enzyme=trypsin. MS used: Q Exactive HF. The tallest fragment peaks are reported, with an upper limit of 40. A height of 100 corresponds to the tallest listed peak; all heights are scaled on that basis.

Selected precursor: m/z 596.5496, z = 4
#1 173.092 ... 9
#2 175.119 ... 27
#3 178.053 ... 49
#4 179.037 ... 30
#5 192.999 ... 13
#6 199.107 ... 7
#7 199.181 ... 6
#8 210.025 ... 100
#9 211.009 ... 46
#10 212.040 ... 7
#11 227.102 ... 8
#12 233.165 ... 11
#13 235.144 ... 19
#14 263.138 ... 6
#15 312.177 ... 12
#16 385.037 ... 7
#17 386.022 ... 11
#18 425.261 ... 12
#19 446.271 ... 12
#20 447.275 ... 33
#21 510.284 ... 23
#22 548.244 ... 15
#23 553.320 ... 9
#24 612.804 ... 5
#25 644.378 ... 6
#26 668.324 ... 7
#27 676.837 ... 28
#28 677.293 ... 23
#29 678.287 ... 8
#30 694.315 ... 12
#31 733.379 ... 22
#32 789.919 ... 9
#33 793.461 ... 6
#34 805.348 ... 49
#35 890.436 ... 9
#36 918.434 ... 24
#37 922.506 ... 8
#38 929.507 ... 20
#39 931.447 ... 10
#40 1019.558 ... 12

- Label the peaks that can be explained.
  175.119 = y1 +R, 312.177 = y2 +H, 425.261 = y3 +L, 553.320 = y4 +Q, 612.804 = y9^2, 676.837 = y10^2 +Q, 733.379 = y11^2 +L, 789.919 = y12^2 +L, 548.244 = b4, 677.293 = b5 +E, 805.348 = b6 +Q, 918.434 = b7 +L, 668.324 = y10-NH3^2, 890.436 = a7

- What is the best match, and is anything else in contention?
  FREDEQLLQEREEQQLHR
Estimated probability: 99%
Other possibilities: -